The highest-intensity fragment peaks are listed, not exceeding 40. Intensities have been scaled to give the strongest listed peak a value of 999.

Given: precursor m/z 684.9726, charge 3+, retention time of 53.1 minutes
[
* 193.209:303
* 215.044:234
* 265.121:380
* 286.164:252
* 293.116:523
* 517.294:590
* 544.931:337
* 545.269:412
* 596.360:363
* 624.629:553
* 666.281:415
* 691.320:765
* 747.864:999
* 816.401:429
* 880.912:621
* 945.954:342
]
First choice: YEEHLYERDEGDK(fo)WR
Posterior probability: 40%
Competing matches: something unlisted (prob. 60%)
Precursor neutral mass: 2051.896 Da
Peak annotations: 517.294: y3; 545.269: y8++; 691.320: y10++; 747.864: y11++; 816.401: y12++; 880.912: y13++; 293.116: b2; 265.121: a2

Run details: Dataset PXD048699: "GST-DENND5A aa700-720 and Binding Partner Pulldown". The sample was sourced from Rattus norvegicus. E18 rat brain lysate (Triton X-100) incubated with GST-fusion protein on beads, eluted in Laemmli buffer, stacking-gel band, DTT/iodoacetic acid, trypsin; C18 nanoLC 2 h gradient, Orbitrap Fusion, HCD data-dependent top speed. Proteins were subjected to digestion with trypsin. MS instrument: Orbitrap Fusion.